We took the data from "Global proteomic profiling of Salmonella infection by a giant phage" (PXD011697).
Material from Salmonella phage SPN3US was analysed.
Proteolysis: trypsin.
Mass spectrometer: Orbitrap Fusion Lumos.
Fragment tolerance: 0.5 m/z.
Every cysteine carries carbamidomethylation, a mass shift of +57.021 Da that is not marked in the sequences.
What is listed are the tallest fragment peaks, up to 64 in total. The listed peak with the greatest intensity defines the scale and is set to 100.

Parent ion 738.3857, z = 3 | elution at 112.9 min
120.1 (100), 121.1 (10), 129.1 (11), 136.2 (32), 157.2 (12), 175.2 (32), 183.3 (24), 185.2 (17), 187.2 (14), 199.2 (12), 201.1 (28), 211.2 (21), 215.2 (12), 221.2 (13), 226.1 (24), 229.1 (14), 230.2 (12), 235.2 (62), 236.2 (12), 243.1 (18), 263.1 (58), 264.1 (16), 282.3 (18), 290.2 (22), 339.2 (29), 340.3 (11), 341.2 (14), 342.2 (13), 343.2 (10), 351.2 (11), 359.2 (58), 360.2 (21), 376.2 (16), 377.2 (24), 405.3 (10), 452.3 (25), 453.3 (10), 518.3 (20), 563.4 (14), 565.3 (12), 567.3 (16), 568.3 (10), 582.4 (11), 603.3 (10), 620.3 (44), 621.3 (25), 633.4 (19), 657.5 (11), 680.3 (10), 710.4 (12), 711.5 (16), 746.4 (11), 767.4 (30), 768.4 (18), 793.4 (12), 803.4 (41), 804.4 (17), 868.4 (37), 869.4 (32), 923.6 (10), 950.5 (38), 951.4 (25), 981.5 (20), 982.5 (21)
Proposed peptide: DIPQLILENNIFGLDIDDR
Conf.: 99%
Calculated mass: 2212.1376 Da | Share of listed intensity explained: 34% | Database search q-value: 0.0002 | Order not shown by the fragments: D1-I2, P3-L5, E8-I11
Ion assignments:
175.2 → y1+
290.2 → y2+
405.3 → y3+
518.3 → y4+
633.4 → y5+
746.4 → y6+
803.4 → y7+
950.5 → y8+
767.4 → y13++
229.1 → b2+
567.3 → b5+
680.3 → b6+
793.4 → b7+
157.2 → y1-H2O+
211.2 → b2-H2O+
201.1 → a2+
120.1 → imm(F)
804.4 → y7+ iso1
951.4 → y8+ iso1